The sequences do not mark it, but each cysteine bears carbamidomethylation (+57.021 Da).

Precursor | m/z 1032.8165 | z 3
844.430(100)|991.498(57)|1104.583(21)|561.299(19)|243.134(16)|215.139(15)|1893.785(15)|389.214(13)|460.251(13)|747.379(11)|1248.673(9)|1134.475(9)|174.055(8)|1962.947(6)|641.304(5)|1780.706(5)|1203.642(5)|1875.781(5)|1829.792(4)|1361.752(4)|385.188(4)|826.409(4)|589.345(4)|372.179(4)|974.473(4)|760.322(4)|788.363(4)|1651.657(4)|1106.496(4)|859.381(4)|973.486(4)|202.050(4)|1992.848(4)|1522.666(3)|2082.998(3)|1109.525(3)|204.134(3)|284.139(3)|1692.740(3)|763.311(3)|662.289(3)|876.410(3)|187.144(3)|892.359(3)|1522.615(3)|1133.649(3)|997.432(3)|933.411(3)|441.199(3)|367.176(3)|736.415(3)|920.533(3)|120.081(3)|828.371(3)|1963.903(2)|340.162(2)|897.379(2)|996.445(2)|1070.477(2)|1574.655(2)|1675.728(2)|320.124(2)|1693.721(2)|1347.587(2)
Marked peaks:
  204.134 y2
  389.214 y4
  460.251 y5
  561.299 y6
  747.379 y7
  844.430 y8
  991.498 y9
  1104.583 y10
  1203.642 y11
  1962.947 y17
  243.134 b2
  372.179 b3
  1134.475 b9
  1574.655 b13
  1675.728 b14
  1893.785 b15
  1992.848 b16
  973.486 y9-H2O
  974.473 y9-NH3
  2082.998 y18-NH3
  441.199 b4-H2O
  1070.477 b9-CH4SO
  1829.792 b15-CH4SO
  1875.781 b15-H2O
  215.139 a2
  284.139 int PW
  320.124 int TW[Dioxidation]
  367.176 int PWT-H2O
  385.188 int PWT
  641.304 int PWTAGQ
  120.081 immonium F
Top candidate: IEESDM[Oxidation]YLHPDLDTW[Dioxidation]VIFPWTAGQGK
Certainty: 0.90
Other contenders: none
Modifications: oxidation on M6 and dioxidation on W15
Monoisotopic mass: 3095.4223 Da
Explained intensity: 76%
Bonds covered: 14 of 25

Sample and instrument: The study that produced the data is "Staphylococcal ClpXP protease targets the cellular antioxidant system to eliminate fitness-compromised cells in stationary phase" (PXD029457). Taxonomy: Staphylococcus aureus. Protease: trypsin. Run on Orbitrap Fusion Lumos.